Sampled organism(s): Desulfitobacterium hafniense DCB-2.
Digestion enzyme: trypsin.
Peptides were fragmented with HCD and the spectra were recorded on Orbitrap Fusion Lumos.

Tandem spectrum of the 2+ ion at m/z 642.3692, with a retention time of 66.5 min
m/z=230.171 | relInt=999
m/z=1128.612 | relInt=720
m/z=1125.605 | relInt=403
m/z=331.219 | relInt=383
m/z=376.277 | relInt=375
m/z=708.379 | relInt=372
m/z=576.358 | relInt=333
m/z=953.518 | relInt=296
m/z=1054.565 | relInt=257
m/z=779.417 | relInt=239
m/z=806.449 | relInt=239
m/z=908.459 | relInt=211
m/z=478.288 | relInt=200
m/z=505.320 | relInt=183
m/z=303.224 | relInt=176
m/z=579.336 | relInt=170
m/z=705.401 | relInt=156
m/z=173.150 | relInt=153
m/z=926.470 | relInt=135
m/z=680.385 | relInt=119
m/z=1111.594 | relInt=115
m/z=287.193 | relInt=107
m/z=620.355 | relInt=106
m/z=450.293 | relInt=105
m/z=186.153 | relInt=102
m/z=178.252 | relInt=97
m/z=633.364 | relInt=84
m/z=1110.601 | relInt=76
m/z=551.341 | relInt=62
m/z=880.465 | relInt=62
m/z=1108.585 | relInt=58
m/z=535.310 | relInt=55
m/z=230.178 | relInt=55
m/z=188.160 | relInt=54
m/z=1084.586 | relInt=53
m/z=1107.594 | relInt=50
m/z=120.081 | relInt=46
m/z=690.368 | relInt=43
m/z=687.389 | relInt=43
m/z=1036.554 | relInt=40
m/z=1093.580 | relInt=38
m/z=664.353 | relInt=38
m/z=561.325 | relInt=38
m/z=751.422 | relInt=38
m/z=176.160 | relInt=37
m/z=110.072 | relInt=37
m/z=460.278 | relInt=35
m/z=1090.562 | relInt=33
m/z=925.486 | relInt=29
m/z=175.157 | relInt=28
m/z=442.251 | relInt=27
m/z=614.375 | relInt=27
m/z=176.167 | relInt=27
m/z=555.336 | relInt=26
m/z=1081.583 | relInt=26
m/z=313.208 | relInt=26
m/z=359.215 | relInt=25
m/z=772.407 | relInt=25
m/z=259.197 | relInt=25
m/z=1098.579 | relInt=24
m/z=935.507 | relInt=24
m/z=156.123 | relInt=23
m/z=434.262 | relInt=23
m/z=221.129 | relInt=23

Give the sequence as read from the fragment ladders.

Neutral precursor mass: 1282.724 Da, from m/z 642.3692 at charge 2+.

Here is the y series, read from the C-terminus and starting from water plus a proton (19.018):
y1 376.277: +357.259 = K(+229.16)
y2 505.320: +129.043 = E
y3 576.358: +71.038 = A
y4 705.401: +129.043 = E
y5 806.449: +101.048 = T
y6 953.518: +147.069 = F
MH+ - last y ion: 330.21 = T with the terminal +229.16

b ladder from the N-terminus, baseline proton = 1.007:
b1 331.219: +330.212 = T with the terminal +229.16
b2 478.288: +147.069 = F
b3 579.336: +101.048 = T
b4 708.379: +129.043 = E
b5 779.417: +71.038 = A
b6 908.459: +129.042 = E
Spacing between the final b ion and MH+ minus water: 357.26 = K(+229.16)

Result: [TMT6plex]-TFTEAEK[TMT6plex], 1282.717 Da (calculated).

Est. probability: 99%
Peak identities:
  376.277 y1
  505.320 y2
  576.358 y3
  705.401 y4
  806.449 y5
  953.518 y6
  331.219 b1
  478.288 b2
  579.336 b3
  708.379 b4
  779.417 b5
  908.459 b6
  687.389 y4-H2O
  935.507 y6-H2O
  460.278 b2-H2O
  561.325 b3-H2O
  690.368 b4-H2O
  303.224 a1
  450.293 a2
  551.341 a3
  680.385 a4
  751.422 a5
  880.465 a6
  633.364 prec-H2O 2+
  120.081 imm F
  230.171 intact tag